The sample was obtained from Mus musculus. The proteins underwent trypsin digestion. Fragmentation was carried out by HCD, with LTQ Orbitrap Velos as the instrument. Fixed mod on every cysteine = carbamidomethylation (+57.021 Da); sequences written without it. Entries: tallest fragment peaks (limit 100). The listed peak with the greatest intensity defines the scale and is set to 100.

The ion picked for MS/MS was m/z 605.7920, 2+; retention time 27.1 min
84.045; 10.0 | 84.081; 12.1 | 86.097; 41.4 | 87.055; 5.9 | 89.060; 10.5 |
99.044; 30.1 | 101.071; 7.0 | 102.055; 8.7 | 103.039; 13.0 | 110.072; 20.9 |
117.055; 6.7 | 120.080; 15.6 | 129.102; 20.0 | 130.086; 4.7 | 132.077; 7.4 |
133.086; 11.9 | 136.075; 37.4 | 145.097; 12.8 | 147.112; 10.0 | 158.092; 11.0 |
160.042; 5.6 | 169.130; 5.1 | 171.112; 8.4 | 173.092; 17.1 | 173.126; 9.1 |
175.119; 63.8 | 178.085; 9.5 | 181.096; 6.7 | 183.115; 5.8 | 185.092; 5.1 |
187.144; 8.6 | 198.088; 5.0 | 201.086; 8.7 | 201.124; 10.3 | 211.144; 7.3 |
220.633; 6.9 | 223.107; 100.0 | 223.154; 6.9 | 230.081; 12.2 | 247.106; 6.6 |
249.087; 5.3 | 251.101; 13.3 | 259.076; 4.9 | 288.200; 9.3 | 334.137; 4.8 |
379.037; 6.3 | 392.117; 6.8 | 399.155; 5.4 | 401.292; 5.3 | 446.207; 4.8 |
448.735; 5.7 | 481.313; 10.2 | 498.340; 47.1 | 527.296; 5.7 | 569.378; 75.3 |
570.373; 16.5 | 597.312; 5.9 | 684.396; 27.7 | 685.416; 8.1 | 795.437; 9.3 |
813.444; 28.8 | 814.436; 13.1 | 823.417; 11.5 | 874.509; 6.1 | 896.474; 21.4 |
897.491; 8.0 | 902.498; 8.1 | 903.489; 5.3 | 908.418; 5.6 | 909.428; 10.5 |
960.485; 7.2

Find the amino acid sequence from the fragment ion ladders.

The 2+ precursor at m/z 605.7920 corresponds to a neutral mass of 1209.569 Da.

Here is the y series, read from the C-terminus and starting from water plus a proton (19.018):
y1 175.119: +156.101 = R
y2 288.200: +113.081 = L/I
y3 401.292: +113.092 = L/I
y4 498.340: +97.048 = P
y5 569.378: +71.038 = A
y6 684.396: +115.018 = D
y7 813.444: +129.048 = E
y8 960.485: +147.041 = M(+15.99)
Remaining mass between the last y ion and MH+: 250.09 = a gap, perhaps S + Y

These singly charged ions give only part of the sequence: [gap 250.09]M[+15.9949]EDAPLLR. Any L could be I.

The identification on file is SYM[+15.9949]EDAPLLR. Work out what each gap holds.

250.09 Da is SY, whose residues add up to 250.095.
The peptide's calculated mass is 1209.570 Da.

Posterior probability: 0.99
Annotation: 175.119 y1 +R, 288.200 y2 +L, 401.292 y3 +L, 498.340 y4 +P, 569.378 y5 +A, 684.396 y6 +D, 813.444 y7 +E, 960.485 y8 +M[+15.9949], 251.101 b2 +SY, 158.092 y1-NH3, 481.313 y4-NH3, 795.437 y7-H2O, 896.474 y8-CH4SO, 334.137 b3-CH4SO, 223.107 a2, 211.144 internal PL, 392.117 internal M[+15.9949]ED, 84.045 immonium E-H2O, 86.097 immonium L/I, 102.055 immonium E, 136.075 immonium Y, 570.373 y5 M+1, 814.436 y7 M+1, 897.491 y8-CH4SO M+1